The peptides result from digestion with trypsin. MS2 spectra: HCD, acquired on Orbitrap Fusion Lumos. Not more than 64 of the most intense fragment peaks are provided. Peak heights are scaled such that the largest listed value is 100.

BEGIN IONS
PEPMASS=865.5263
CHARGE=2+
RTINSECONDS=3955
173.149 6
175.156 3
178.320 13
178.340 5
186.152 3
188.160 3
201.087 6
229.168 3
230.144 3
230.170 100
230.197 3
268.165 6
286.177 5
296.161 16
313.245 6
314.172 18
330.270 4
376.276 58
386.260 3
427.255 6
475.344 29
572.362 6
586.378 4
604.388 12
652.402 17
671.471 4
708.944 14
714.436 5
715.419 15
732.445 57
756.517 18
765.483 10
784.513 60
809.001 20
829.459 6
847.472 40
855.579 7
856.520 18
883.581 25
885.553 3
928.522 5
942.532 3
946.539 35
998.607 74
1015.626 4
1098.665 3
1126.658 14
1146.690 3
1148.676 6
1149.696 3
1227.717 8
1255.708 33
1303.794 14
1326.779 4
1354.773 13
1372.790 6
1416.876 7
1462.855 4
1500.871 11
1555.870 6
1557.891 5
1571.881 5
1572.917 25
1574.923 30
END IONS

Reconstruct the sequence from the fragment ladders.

Converting the precursor at m/z 865.5263 (2+) to neutral mass gives 1729.038 Da.

y series, reading in from the C-terminus, initial value water plus a proton (19.018):
y1 376.276: +357.258 = K(+229.16)
y2 475.344: +99.068 = V
y3 604.388: +129.044 = E
y4 732.445: +128.057 = Q
y5 847.472: +115.027 = D
y6 946.539: +99.067 = V
y7 1303.794: +357.255 = K(+229.16)
y8 1416.876: +113.082 = L/I
Step from the last y ion to MH+: 313.17 = an unresolved gap

b ladder, read from the N-terminal end, beginning with a proton (1.007):
b2 201.087: +200.080 = possibly A + E
b3 314.172: +113.085 = L/I
b4 427.255: +113.083 = L/I
b5 784.513: +357.258 = K(+229.16)
b6 883.581: +99.068 = V
b7 998.607: +115.026 = D
b8 1126.658: +128.051 = Q
b9 1255.708: +129.050 = E
b10 1354.773: +99.065 = V
How far from the last b ion to MH+ minus water? 357.26 = K(+229.16)

Reading, N- to C-terminus: <gap 200.080>LLK[+229.1629]VDQEVK[+229.1629] (unresolved stretches are given as masses). I and L are not distinguished.

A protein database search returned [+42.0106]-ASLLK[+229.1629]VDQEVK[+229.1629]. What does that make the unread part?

200.080 Da is [+42.0106]-AS, whose residues add up to 200.080.
Whole peptide: calculated 1729.039 Da, measured 1729.038.

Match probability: 99%
Explained peaks: y1 +K[+229.1629] at 376.276, y2 +V at 475.344, y3 +E at 604.388, y4 +Q at 732.445, y5 +D at 847.472, y6 +V at 946.539, y7 +K[+229.1629] at 1303.794, y7^2 at 652.402, y8 +L at 1416.876, y8^2 at 708.944, y9^2 +L at 765.483, y10^2 +S at 809.001, b2 +[+42.0106]-AS at 201.087, b3 +L at 314.172, b4 +L at 427.255, b5 +K[+229.1629] at 784.513, b6 +V at 883.581, b7 +D at 998.607, b8 +Q at 1126.658, b9 +E at 1255.708, b10 +V at 1354.773, y3-H2O at 586.378, y4-H2O at 714.436, y4-NH3 at 715.419, y5-H2O at 829.459, y6-H2O at 928.522, b3-H2O at 296.161, a3 at 286.177, a5 at 756.517, a8 at 1098.665, a9 at 1227.717, a10 at 1326.779, precursor-H2O^2 at 856.520, K[+229.1629]VD internal at 572.362, cleaved tag at 230.170